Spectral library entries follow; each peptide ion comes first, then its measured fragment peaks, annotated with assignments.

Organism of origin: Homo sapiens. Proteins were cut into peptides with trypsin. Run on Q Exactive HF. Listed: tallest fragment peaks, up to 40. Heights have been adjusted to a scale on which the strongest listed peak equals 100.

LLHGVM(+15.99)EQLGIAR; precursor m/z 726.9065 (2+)
  110.072	85 "imm H"
  140.107	14
  159.053	14
  171.149	7
  175.120	26 "y1"
  195.088	29 "int(HG)"
  199.180	7 "a2"
  209.558	59
  246.157	9 "y2"
  251.150	11 "int(LH)"
  294.156	15 "int(HGV)"
  305.732	9
  308.172	7 "int(LHG)"
  336.167	7
  346.226	14 "b3-H2O"
  364.235	55 "b3"
  416.261	12 "y4"
  421.257	17 "b4"
  492.331	8 "a5"
  520.324	9 "b5"
  572.825	8
  581.820	77 "y11-CH4SO^2"
  604.817	9 "y11-H2O^2"
  605.311	7 "y11-NH3^2"
  613.820	100 "y11^2"
  613.926	8
  621.344	7
  657.402	12 "y6"
  670.855	7
  694.910	19
  786.446	10 "y7"
  869.487	33 "y8-CH4SO"
  933.477	17 "y8"
  968.552	21 "y9-CH4SO"
  969.528	9
  1025.574	85 "y10-CH4SO"
  1032.551	12 "y9"
  1089.572	50 "y10"
  1091.563	10
  1162.628	10 "y11-CH4SO"
Probability correct: 99%